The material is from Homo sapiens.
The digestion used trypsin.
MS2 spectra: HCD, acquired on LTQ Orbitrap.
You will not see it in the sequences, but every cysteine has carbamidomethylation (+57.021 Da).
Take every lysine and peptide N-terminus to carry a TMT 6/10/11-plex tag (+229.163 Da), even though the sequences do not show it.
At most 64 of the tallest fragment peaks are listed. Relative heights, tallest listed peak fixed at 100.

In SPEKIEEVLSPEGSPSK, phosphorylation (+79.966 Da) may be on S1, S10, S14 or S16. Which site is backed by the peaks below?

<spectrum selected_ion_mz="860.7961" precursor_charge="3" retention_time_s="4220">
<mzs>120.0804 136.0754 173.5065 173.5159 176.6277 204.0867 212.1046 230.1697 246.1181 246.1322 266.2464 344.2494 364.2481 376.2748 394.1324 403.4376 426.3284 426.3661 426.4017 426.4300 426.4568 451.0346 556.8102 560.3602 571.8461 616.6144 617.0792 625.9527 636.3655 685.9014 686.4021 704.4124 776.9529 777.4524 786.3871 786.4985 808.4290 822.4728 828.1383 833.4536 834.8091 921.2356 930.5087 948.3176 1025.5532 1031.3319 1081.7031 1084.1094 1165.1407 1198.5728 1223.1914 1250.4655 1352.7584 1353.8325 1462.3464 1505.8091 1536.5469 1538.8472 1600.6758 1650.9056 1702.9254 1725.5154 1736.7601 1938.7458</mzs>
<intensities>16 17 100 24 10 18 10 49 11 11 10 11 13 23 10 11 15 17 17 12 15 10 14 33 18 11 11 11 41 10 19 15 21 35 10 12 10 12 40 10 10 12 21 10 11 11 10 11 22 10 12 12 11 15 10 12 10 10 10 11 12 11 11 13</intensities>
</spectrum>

Modification site S10, peptide SPEKIEEVLS[Phospho]PEGSPSK. Localization to S10 is in line with y5 at 704.4124, y6 at 833.4536 and y7 at 930.5087; localization to S14 is not. The assignment to S10 agrees with y3 at 560.3602, y5 at 704.4124 and y7 at 930.5087, while the assignment to S16 does not. Judged by b6^2 at 571.8461, b7^2 at 636.3655 and b8^2 at 685.9014, the fit is to S10 and not to S1.

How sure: very strong
Fragment annotation: 230.1697 = whole tag | 376.2748 = y1 | 556.8102 = y9-H3PO4^2 | 560.3602 = y3 | 571.8461 = b6^2 | 636.3655 = b7^2 | 685.9014 = b8^2 | 686.4021 = y5-H2O | 704.4124 = y5 | 776.9529 = b10-H3PO4^2 | 777.4524 = b10-H3PO4^2 13C | 828.1383 = precursor-H3PO4^3 | 833.4536 = y6 | 930.5087 = y7